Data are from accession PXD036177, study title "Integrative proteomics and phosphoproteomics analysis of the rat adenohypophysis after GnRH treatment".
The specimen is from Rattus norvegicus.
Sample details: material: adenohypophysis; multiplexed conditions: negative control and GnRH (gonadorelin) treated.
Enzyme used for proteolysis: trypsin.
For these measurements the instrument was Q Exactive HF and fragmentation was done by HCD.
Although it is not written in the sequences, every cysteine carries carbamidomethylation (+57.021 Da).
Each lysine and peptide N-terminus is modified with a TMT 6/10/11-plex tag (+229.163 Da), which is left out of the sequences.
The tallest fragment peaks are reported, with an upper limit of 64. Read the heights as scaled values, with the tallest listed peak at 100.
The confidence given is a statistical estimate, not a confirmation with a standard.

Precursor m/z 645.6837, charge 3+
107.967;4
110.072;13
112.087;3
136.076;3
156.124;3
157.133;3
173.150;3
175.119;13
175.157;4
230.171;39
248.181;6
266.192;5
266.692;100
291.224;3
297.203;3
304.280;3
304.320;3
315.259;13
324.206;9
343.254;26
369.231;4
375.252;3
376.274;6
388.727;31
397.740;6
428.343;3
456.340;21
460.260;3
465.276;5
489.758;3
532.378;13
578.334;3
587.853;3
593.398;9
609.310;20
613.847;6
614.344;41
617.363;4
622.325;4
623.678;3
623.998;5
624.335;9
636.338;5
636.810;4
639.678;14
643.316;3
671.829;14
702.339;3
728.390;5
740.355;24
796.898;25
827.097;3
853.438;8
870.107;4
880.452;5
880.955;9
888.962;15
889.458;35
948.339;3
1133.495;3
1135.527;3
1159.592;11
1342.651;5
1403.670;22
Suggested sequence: IIHGSGYSDEDKR
ID confidence: uncertain
Other candidates: IIHGSGYSDEDRK, uncertain
The fragments do not clearly separate these candidates.
Labelled peaks under the best match: 110.072 imm(H), 112.087 imm(R-NH3), 136.076 imm(Y), 175.119 y1, 230.171 whole tag, 266.692 y2^2, 297.203 b3^2, 315.259 a1, 324.206 y3^2, 343.254 b1, 369.231 b5^2, 388.727 y4^2, 397.740 b6^2, 428.343 a2, 456.340 b2, 489.758 y6^2, 532.378 y2, 593.398 b3, 639.678 precursor-H2O^3, 643.316 y9^2, 671.829 y10^2, 702.339 b11^2, 740.355 y11^2, 796.898 y12^2, 1159.592 b9, 1342.651 y10, 1403.670 b11